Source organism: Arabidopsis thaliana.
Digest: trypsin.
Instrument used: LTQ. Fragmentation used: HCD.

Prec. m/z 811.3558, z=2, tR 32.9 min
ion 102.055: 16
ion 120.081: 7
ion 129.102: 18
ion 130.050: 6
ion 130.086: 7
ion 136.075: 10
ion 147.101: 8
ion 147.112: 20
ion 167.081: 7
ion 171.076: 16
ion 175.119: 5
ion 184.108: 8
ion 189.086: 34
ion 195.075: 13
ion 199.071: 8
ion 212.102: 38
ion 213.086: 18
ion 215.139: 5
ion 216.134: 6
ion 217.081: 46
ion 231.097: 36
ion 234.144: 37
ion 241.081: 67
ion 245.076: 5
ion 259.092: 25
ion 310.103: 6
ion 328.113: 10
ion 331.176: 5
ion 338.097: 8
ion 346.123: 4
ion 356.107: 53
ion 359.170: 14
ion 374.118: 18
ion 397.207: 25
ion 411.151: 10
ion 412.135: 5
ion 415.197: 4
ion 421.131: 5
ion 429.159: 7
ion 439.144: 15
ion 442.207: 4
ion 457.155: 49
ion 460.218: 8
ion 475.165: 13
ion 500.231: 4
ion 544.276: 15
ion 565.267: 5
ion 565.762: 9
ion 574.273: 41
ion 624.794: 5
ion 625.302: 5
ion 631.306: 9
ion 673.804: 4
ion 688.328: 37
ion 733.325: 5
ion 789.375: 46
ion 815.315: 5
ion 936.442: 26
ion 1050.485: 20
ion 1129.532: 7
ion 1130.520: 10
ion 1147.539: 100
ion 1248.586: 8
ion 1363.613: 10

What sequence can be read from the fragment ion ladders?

The 2+ precursor ion, m/z 811.3558, has neutral mass 1620.697 Da.

y ions in order from the C-terminus, measured from water plus a proton (19.018):
y1 147.112: +128.094 = K
y2 234.144: +87.032 = S
y3 397.207: +163.063 = Y
y4 544.276: +147.069 = F
y5 631.306: +87.030 = S
y6 688.328: +57.022 = G
y7 789.375: +101.047 = T
y8 936.442: +147.067 = F
y9 1050.485: +114.043 = N
y10 1147.539: +97.054 = P
y11 1248.586: +101.047 = T
y12 1363.613: +115.027 = D
Delta mass, final y ion to intact peptide (MH+): 258.09 = a gap consistent with E + E

Series: b; read from: N-terminus; start: a proton (1.007):
b2 259.092: +258.085 = a gap consistent with E + E
b3 374.118: +115.026 = D
b4 475.165: +101.047 = T

Sequence with mass gaps: (258.085 Da)DTPNFTGSFYSK.

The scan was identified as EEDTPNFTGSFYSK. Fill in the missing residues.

258.085 = EE (calculated 258.085)
Whole peptide: calculated 1620.694 Da, measured 1620.697.

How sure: 99%
Fragment assignments: 102.055 (a1), 120.081 (immonium F), 129.102 (y1-H2O), 130.086 (y1-NH3), 136.075 (immonium Y), 147.112 (y1), 184.108 (int. PN-CO), 189.086 (int. DT-CO), 199.071 (int. DT-H2O), 212.102 (int. PN), 216.134 (y2-H2O), 217.081 (int. DT), 231.097 (a2), 234.144 (y2), 241.081 (b2-H2O), 245.076 (int. ED), 259.092 (b2), 346.123 (a3), 356.107 (b3-H2O), 359.170 (int. PNF), 374.118 (b3), 397.207 (y3), 457.155 (b4-H2O), 460.218 (int. TPNF), 475.165 (b4), 544.276 (y4), 565.267 (y10-H2O(2+)), 565.762 (y10-NH3(2+)), 574.273 (y10(2+)), 624.794 (y11(2+)), 631.306 (y5), 688.328 (y6), 789.375 (y7), 815.315 (b7-H2O), 936.442 (y8), 1050.485 (y9), 1129.532 (y10-H2O), 1130.520 (y10-NH3), 1147.539 (y10), 1248.586 (y11), 1363.613 (y12)